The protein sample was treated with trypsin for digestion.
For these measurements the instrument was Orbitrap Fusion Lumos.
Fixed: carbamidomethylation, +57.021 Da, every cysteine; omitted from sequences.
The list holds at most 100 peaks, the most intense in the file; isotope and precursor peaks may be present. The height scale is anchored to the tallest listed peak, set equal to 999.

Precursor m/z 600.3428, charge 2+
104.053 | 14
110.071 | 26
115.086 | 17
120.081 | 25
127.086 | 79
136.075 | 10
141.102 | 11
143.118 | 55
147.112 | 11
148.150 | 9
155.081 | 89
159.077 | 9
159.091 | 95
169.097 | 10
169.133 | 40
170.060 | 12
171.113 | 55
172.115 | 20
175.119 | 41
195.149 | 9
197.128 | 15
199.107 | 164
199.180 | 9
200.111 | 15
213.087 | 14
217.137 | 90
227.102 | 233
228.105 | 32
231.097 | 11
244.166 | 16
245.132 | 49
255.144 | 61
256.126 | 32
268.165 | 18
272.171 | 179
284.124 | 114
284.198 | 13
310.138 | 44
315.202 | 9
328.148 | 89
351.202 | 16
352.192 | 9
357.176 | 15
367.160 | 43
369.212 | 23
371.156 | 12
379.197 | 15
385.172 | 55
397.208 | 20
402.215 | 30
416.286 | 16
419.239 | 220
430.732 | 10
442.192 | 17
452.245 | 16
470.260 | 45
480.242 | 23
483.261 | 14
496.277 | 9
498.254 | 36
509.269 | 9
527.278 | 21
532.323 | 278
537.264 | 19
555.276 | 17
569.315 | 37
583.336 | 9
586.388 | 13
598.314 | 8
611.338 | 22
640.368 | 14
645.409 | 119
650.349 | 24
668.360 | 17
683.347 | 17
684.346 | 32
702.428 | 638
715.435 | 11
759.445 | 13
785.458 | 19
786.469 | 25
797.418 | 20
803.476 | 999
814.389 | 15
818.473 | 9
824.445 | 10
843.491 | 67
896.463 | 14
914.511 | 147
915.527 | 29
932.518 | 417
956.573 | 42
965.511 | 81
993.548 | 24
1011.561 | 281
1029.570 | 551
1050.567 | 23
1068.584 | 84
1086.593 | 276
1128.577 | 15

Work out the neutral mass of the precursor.
From (m/z − 1.00728) × 2 we get 1198.671 Da.

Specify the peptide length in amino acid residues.
Peptide length = 11 residues.

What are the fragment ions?
175.119	y1+
272.171	y2+
419.239	y3+
532.323	y4+
645.409	y5+
702.428	y6+
803.476	y7+
932.518	y8+
1029.570	y9+
1086.593	y10+
171.113	b2+
268.165	b3+
397.208	b4+
498.254	b5+
555.276	b6+
668.360	b7+
255.144	y2-NH3+
402.215	y3-NH3+
785.458	y7-H2O+
914.511	y8-H2O+
1011.561	y9-H2O+
1068.584	y10-H2O+
379.197	b4-H2O+
480.242	b5-H2O+
537.264	b6-H2O+
650.349	b7-H2O+
143.118	a2+
369.212	a4+
470.260	a5+
527.278	a6+
640.368	a7+
127.086	internal-GP-CO
155.081	internal-GP
159.077	internal-TG
199.107	internal-PE-CO
213.087	internal-ET-H2O
227.102	internal-PE
231.097	internal-ET
284.124	internal-GPE
284.198	internal-GLL
310.138	internal-PET-H2O
328.148	internal-PET
385.172	internal-GPET
611.338	internal-PETGLL
120.081	imm. F
200.111	internal-PE-CO isotope
228.105	internal-PE isotope

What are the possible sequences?
LGPETGLLFPR
Confidence: 0.99

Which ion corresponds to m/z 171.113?
The peak at m/z 171.113 is b2+: the first 2 residues (LG), charge 1+.

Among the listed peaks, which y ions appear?
y1, y2, y3, y4, y5, y6, y7, y8, y9 and y10.